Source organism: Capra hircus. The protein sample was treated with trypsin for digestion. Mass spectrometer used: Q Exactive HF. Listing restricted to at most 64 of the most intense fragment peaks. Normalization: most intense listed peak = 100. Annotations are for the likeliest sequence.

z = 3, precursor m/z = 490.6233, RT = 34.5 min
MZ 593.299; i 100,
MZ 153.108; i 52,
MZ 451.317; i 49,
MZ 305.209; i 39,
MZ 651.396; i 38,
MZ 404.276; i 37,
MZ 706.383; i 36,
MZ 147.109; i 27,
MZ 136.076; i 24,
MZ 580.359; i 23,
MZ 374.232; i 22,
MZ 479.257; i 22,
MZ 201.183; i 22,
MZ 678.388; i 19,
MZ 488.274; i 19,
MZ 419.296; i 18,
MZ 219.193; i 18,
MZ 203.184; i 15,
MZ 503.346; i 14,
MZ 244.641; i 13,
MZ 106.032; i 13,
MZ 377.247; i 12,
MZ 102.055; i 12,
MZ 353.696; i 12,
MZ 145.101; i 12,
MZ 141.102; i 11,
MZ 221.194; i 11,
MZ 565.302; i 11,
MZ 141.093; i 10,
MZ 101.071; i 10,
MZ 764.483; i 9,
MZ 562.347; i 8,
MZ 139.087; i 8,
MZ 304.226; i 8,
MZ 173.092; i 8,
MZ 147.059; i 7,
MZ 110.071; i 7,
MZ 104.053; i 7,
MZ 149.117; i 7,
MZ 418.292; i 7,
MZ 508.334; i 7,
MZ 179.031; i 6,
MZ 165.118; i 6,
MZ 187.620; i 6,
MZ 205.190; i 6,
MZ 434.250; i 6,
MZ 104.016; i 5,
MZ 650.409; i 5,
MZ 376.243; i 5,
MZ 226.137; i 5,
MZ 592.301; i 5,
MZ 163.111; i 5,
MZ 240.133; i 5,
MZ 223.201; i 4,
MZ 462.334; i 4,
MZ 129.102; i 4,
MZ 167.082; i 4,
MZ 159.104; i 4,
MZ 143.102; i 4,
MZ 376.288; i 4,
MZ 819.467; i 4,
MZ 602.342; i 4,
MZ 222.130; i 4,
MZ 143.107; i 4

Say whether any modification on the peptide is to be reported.
Yes, the peptide carries an iTRAQ 8-plex tag on the N-terminus, propionamide on C1 and an iTRAQ 8-plex tag on K7.

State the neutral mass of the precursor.
1468.848 Da; that is (m/z − 1.00728) times 3.

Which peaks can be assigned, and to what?
* 102.055 = imm. E
* 305.209 = intact tag
* 374.232 = y4-NH3^2
* 451.317 = y1
* 479.257 = b1
* 562.347 = y2-H2O
* 565.302 = a2
* 580.359 = y2
* 593.299 = b2
* 651.396 = y3
* 678.388 = a3
* 706.383 = b3
* 764.483 = y4
* 819.467 = b4

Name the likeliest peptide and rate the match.
(itraq8)-C(pam)NLLAEK(itraq8) - 0.90

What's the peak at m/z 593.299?
At m/z 593.299: b2, corresponding to the first 2 residues (CN), charge 1+.

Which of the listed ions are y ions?
y1, y2, y3 and y4.

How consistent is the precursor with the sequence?
Error -3.6 ppm vs. calculated m/z 490.6250.